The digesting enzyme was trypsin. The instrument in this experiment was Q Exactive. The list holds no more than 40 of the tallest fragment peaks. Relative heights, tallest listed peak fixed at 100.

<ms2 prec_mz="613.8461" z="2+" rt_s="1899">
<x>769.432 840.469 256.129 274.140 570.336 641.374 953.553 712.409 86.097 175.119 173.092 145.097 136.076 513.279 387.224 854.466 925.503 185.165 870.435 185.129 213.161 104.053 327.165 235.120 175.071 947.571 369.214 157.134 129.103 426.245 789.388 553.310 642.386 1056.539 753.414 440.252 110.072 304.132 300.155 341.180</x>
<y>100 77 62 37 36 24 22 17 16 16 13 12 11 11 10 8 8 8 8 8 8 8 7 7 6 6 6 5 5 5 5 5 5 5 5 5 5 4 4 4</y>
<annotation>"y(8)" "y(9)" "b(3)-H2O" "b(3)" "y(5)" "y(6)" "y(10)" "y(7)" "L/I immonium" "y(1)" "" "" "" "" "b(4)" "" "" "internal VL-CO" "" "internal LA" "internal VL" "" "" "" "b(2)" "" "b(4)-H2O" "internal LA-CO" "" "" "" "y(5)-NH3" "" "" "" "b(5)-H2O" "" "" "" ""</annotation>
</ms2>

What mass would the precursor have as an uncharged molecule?
Result 1225.678 Da; calc: (m/z − 1.00728) × 2.

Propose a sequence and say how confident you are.
SSVLAGAAPQAVR
Match confidence: 0.99
Runners-up: none
Probably mixed in: TAMATTGYATLK (2+), giving b(2) = 173.092 | b(3) = 304.132 | y(7) = 753.414 | y(8) = 854.466 | y(9) = 925.503 | y(10) = 1056.539